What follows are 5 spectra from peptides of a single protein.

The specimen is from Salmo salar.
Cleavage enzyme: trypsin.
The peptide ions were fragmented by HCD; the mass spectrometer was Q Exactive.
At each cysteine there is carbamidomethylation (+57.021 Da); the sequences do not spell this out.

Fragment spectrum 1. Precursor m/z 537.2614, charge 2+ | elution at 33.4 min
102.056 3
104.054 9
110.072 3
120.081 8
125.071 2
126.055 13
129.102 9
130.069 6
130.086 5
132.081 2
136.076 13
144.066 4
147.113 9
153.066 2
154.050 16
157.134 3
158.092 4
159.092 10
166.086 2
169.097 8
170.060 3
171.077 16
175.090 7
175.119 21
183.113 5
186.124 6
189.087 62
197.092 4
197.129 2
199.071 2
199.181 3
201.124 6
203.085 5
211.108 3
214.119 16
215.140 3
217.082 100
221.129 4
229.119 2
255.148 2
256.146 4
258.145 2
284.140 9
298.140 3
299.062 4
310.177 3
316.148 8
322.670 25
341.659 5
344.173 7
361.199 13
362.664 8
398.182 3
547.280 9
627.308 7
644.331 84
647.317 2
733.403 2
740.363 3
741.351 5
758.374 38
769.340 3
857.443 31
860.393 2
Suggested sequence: SEVNPWWR (firm)
Peak identities: imm E (102.056), y1-NH3 (158.092), imm W (159.092), y1 (175.119), internal-VN-CO (186.124), a2 (189.087), b2-H2O (199.071), internal-EV-CO (201.124), internal-EV-H2O (211.108), internal-VN (214.119), b2 (217.082), internal-EV (229.119), internal-PW-CO (256.146), internal-PW (284.140), b3-H2O (298.140), b3 (316.148), y4++ (322.670), y2-NH3 (344.173), y2 (361.199), internal-NPW (398.182), y3 (547.280), y4-NH3 (627.308), y4 (644.331), y5-NH3 (741.351), y5 (758.374), y6 (857.443)

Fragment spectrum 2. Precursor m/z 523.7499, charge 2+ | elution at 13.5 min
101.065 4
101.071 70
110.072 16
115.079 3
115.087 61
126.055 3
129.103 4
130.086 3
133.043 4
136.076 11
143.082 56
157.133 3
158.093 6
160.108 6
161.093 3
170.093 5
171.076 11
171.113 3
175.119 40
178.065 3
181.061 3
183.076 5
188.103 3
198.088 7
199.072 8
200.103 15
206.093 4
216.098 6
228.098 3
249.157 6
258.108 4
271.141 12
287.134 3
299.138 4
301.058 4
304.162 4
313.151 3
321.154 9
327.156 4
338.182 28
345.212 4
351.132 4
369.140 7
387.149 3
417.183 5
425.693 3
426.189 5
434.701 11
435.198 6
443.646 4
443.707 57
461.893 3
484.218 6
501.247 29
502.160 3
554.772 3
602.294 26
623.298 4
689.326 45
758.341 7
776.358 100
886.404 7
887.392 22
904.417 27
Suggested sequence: AAQSSTYYR (firm)
Peak identities: imm Q (101.071), a2 (115.087), imm Y (136.076), b2 (143.082), y1-NH3 (158.093), y1 (175.119), internal-QS-CO (188.103), internal-QS-H2O (198.088), internal-AQ (200.103), internal-QS (216.098), b3 (271.141), internal-AQS (287.134), y2-NH3 (321.154), y2 (338.182), y7-H2O++ (443.707), y3-NH3 (484.218), y3 (501.247), y4 (602.294), y5 (689.326), y6-H2O (758.341), y6 (776.358), y7-H2O (886.404), y7-NH3 (887.392), y7 (904.417)

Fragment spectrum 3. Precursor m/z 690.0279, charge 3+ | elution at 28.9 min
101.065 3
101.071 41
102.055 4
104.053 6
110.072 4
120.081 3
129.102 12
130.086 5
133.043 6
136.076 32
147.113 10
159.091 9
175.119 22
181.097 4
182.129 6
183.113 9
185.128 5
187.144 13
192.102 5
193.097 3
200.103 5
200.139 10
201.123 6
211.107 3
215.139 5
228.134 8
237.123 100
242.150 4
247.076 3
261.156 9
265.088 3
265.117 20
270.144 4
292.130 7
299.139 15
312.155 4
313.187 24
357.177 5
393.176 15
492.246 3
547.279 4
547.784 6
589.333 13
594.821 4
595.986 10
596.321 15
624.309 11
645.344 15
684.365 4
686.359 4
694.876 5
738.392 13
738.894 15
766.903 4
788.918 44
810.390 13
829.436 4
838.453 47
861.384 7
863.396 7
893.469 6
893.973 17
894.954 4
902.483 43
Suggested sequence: TYQVTSVTITNRDTLAER (firm)
Peak identities: imm Q (101.071), imm E (102.055), imm Y (136.076), y1 (175.119), internal-VT-H2O (183.113), internal-LA (185.128), internal-TI-CO (187.144), internal-QV-CO (200.139), internal-VT (201.123), internal-TI (215.139), internal-QV (228.134), a2 (237.123), b2 (265.117), internal-YQ (292.130), b3 (393.176), b4 (492.246), y5 (589.333), y10++ (594.821), y11++ (645.344), y12++ (694.876), y13++ (738.392), y13++ iso1 (738.894), y14++ (788.918), y15++ (838.453), y16-H2O++ (893.469), y16-NH3++ (893.973), y16++ (902.483)

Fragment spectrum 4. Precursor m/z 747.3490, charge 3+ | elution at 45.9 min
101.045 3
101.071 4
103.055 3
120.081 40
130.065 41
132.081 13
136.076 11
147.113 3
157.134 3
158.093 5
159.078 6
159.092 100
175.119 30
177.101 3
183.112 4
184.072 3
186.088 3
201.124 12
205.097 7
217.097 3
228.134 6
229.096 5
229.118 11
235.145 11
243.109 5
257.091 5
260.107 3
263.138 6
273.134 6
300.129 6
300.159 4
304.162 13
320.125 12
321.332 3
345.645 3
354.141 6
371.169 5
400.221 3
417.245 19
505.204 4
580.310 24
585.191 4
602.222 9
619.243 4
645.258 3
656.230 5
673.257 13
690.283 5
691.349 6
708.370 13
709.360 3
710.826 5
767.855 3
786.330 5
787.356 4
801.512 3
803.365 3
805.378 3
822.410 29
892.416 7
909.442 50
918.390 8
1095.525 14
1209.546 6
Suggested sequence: FGDANNAIDLNWSNQYLER (firm)
Peak identities: imm Q (101.071), imm F (120.081), imm Y (136.076), y1-NH3 (158.093), imm W (159.092), y1 (175.119), a2 (177.101), internal-AN (186.088), internal-ID-CO (201.124), b2 (205.097), internal-LN (228.134), internal-ID (229.118), internal-NQ (243.109), internal-ANN (300.129), y2 (304.162), b3 (320.125), internal-ANNA (371.169), y3-NH3 (400.221), y3 (417.245), b5 (505.204), y4 (580.310), b6-NH3 (602.222), b6 (619.243), b7-NH3 (673.257), b7 (690.283), y5-NH3 (691.349), y5 (708.370), y11-NH3++ (710.826), b8-NH3 (786.330), b8 (803.365), y6-NH3 (805.378), y6 (822.410), y7-NH3 (892.416), y7 (909.442), b9 (918.390), y8 (1095.525), y9 (1209.546)

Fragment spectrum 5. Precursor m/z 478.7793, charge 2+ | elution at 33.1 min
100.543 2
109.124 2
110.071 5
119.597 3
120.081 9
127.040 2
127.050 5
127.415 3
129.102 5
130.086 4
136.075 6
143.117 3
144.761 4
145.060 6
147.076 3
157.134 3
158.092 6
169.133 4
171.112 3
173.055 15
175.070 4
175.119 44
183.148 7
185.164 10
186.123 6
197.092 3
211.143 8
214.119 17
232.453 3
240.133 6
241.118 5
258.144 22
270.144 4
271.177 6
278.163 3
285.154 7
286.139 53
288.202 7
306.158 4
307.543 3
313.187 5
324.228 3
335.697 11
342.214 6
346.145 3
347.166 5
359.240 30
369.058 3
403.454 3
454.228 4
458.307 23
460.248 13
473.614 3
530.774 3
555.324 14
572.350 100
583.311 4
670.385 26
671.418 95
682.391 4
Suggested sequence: DGLVNVALR (firm)
Peak identities: internal-GL-CO (143.117), a2 (145.060), y1-NH3 (158.092), internal-GL (171.112), b2 (173.055), y1 (175.119), internal-VN-CO (186.123), internal-VN (214.119), a3 (258.144), y2-NH3 (271.177), y5-NH3++ (278.163), internal-NVA (285.154), b3 (286.139), y2 (288.202), internal-VNV (313.187), y3-NH3 (342.214), y3 (359.240), y4 (458.307), y5-NH3 (555.324), y5 (572.350), y6 (671.418)

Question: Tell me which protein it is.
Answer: Uncharacterized protein isoform X1 (LOC106605344, A0A1S3RWS0).

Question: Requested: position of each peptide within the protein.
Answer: DGLVNVALR (21-29), AAQSSTYYR (32-40), TYQVTSVTITNRDTLAER (78-95), SEVNPWWR (227-234), FGDANNAIDLNWSNQYLER (376-394).

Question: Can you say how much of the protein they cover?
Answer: 63 of 530 residues covered (12%).